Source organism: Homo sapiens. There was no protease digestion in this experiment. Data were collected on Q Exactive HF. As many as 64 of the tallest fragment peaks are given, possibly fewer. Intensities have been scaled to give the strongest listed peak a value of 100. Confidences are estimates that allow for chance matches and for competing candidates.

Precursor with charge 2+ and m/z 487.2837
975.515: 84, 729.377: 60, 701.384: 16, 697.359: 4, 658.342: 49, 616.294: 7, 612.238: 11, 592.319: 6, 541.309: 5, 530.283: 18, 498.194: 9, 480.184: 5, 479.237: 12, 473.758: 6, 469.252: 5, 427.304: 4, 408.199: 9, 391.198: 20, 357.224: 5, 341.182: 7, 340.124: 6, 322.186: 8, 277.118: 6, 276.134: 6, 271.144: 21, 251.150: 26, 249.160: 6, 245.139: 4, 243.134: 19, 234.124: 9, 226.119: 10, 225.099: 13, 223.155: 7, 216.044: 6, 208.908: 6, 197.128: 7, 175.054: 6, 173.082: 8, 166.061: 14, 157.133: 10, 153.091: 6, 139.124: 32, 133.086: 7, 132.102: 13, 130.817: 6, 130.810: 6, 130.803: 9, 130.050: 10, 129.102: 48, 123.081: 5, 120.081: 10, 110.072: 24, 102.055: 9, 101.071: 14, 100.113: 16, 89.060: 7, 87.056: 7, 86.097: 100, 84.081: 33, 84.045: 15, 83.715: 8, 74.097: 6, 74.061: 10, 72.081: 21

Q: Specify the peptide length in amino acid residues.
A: Length: 9 residues.

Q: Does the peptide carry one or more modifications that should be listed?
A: No modifications to list.

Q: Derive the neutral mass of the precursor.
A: Neutral mass: 972.553 Da; formula: (m/z − 1.00728) × 2.

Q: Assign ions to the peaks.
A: 132.10 is y1 | 251.15 is b2 | 322.19 is b3 | 530.28 is b5 | 658.34 is b6 | 729.38 is b7 | 223.16 is a2 | 701.38 is a7 | 408.20 is AAHQ internal | 84.05 is imm(Q-NH3) | 86.10 is imm(L/I) | 101.07 is imm(Q) | 110.07 is imm(H)

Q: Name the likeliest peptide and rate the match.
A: LHAAHQAIL
Estimated confidence: 99%

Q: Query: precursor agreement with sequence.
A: The error is +2.4 ppm, given a calculated m/z of 487.2825.

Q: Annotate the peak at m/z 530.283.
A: What appears at m/z 530.283 is b5, namely the first 5 residues (LHAAH), charge 1+.